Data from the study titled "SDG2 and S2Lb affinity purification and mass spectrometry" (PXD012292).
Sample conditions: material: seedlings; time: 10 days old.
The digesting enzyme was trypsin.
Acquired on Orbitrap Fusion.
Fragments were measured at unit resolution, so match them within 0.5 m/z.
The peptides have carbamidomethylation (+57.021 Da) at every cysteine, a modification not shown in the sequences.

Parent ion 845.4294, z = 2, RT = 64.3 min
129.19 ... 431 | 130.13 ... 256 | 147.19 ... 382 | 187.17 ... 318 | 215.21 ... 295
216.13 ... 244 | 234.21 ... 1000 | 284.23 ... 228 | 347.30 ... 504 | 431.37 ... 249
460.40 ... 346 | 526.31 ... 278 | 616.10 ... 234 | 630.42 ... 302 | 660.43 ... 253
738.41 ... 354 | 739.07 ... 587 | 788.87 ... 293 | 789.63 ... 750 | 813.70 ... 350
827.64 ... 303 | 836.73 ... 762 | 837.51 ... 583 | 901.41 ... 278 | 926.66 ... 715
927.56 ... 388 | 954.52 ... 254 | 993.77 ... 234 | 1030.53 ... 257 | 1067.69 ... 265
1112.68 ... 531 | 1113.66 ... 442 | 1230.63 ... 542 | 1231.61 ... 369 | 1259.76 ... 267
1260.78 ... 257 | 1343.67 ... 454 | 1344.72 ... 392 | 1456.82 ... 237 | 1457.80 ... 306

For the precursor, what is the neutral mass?
With 1.00728 as the proton mass, (m/z − 1.00728) × 2 = 1688.844 Da.

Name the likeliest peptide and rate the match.
LTSEFWHEAEILSK
Probability correct: 0.99
Competing matches: none

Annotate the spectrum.
129.19 = y1-H2O; 147.19 = y1; 187.17 = a2; 215.21 = b2; 234.21 = y2; 284.23 = b3-H2O; 347.30 = y3; 431.37 = b4; 460.40 = y4; 616.10 = b10++; 630.42 = y10++; 660.43 = y6; 738.41 = y12++; 788.87 = y13++; 789.63 = y7; 836.73 = precursor-H2O++; 901.41 = b7; 926.66 = y8; 927.56 = y8 isotope; 1030.53 = b8; 1112.68 = y9; 1113.66 = y9 isotope; 1230.63 = b10; 1231.61 = b10 isotope; 1259.76 = y10; 1260.78 = y10 isotope; 1343.67 = b11; 1344.72 = b11 isotope; 1456.82 = b12

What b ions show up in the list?
b2, b4, b7, b8, b10, b11 and b12.

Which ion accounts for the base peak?
The peak at m/z 234.21 is assigned to y2, which represents the last 2 residues (SK), charge 1+.

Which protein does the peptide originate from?
RAF-like serine/threonine-protein kinase 24 (RAF24, O64768), residues 1018 to 1031; it is shared, with other genes numbering 3.